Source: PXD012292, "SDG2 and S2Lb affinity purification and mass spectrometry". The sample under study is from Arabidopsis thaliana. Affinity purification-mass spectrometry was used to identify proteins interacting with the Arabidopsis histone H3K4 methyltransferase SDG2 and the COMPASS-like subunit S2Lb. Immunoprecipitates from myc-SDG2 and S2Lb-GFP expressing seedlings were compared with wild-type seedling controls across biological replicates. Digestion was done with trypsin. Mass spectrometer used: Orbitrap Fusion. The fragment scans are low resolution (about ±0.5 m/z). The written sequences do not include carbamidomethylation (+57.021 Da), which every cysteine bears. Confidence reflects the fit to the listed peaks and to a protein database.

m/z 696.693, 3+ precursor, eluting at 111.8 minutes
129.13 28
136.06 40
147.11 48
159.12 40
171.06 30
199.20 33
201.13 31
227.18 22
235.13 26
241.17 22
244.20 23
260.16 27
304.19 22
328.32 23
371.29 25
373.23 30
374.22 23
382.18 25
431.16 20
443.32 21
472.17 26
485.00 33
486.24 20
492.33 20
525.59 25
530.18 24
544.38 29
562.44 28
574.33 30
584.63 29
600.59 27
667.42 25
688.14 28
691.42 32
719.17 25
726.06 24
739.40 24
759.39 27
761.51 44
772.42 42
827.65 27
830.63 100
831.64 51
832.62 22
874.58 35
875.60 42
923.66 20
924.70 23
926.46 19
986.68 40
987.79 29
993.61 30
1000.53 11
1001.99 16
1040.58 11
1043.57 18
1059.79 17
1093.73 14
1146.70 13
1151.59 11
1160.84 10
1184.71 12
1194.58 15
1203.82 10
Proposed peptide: EDWLEVLGCGVTEQVILK
P(correct): 0.99
Molecular formula: C93H150N22O30S
Theoretical neutral mass: 2087.0609 Da
Backbone bonds with an ion: 11 of 17
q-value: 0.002
Measured neutral mass: 2087.057 Da
Stretches of unproven order: E1-W3, E5-V6, G10-V11, T12-E13, Q14-V15
Annotation:
129.13 28 y(1)-18
136.06 40 none
147.11 48 y(1)
159.12 40 immonium W
171.06 30 none
199.20 33 none
201.13 31 none
227.18 22 b(2)-18
235.13 26 none
241.17 22 none
244.20 23 none
260.16 27 y(2)
304.19 22 none
328.32 23 none
371.29 25 none
373.23 30 y(3)
374.22 23 none
382.18 25 none
431.16 20 b(3)
443.32 21 none
472.17 26 none
485.00 33 none
486.24 20 none
492.33 20 none
525.59 25 none
530.18 24 none
544.38 29 b(4)
562.44 28 none
574.33 30 none
584.63 29 none
600.59 27 y(5)
667.42 25 none
688.14 28 none
691.42 32 none
719.17 25 none
726.06 24 none
739.40 24 none
759.39 27 none
761.51 44 none
772.42 42 b(6)
827.65 27 none
830.63 100 y(7)
831.64 51 y(7) 13C
832.62 22 none
874.58 35 none
875.60 42 none
923.66 20 none
924.70 23 none
926.46 19 none
986.68 40 y(9)
987.79 29 y(9) 13C
993.61 30 none
1000.53 11 none
1001.99 16 none
1040.58 11 none
1043.57 18 none
1059.79 17 none
1093.73 14 none
1146.70 13 y(10)
1151.59 11 none
1160.84 10 none
1184.71 12 none
1194.58 15 none
1203.82 10 y(11)